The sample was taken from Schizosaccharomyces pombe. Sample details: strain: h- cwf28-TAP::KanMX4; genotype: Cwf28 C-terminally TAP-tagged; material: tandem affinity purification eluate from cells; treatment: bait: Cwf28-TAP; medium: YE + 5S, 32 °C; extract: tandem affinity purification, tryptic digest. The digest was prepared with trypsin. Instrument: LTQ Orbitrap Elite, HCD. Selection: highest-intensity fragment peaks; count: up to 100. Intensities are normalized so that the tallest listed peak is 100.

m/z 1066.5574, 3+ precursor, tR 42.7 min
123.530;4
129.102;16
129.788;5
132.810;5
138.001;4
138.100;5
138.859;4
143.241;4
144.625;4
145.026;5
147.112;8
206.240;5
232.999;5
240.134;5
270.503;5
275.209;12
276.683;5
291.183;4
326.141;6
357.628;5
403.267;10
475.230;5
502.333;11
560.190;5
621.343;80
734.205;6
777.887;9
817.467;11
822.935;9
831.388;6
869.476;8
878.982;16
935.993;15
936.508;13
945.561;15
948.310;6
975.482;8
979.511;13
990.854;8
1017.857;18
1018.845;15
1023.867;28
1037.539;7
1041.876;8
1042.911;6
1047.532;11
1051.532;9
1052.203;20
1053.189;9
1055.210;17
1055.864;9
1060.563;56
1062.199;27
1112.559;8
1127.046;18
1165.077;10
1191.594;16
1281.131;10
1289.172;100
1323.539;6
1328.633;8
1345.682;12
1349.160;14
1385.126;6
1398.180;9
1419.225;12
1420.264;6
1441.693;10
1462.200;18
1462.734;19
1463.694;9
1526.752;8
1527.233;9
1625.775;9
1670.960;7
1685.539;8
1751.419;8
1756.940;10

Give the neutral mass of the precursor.
3196.650 Da. Working: subtract the proton mass 1.00728 from the m/z, then multiply by 3.

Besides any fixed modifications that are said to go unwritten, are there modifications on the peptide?
No, nothing to report.

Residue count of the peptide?
It contains 28 residues.

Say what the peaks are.
129.10 y1-H2O
147.11 y1
275.21 y2
403.27 y3
502.33 y4
621.34 b5
777.89 y13^2
817.47 b7
869.48 y7
878.98 b16^2
935.99 b17^2
945.56 b8
979.51 b18^2
1060.56 prec-H2O^3
1112.56 y9
1127.05 y20^2
1165.08 b21^2
1289.17 y23^2
1345.68 y24^2
1398.18 b25^2
1419.23 y25^2
1441.69 y12
1462.20 b26^2
1526.75 y27-NH3^2
1756.94 b16

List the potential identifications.
KTMFLPVKPLESNSALNSQNEHTEVQKK
Estimated probability: 99%
Other contenders: n/a

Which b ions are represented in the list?
b5, b7, b8, b16, b17, b18, b21, b25 and b26.

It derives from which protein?
Pre-mRNA-splicing factor cwf28 (cwf28, O43031), residues 247 to 274.

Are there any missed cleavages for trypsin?
2 found, after K1 and K27.